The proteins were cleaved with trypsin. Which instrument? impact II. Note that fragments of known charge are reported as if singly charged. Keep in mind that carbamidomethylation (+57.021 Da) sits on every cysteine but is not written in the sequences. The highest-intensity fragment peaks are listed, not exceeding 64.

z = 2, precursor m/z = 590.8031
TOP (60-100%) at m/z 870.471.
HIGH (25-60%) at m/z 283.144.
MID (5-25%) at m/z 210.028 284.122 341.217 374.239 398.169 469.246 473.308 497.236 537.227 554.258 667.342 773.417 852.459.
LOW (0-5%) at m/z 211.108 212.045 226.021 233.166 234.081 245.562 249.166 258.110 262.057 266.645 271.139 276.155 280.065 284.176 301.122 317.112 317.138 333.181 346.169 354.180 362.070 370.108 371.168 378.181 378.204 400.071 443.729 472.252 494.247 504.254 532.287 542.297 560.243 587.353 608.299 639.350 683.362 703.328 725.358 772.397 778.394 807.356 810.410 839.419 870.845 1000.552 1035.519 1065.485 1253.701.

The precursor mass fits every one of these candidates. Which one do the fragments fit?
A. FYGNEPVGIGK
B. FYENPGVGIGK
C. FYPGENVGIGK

C, which is FYPGENVGIGK. b and y ion matches: 4 for A, 4 for B and 6 for C.

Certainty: 99%
Peak annotations:
ion	m/z
y(4)	374.239
y(5)	473.308
y(6)	587.353
y(8)	773.417
y(9)	870.471
b(7)	807.356
y(8)-H2O^2+	378.204
y(9)-H2O	852.459
a(2)	283.144
internal-NVG	271.139
internal-PGE	284.122
internal-PGEN	398.169
internal-PGENV	497.236
internal-PGENVG	554.258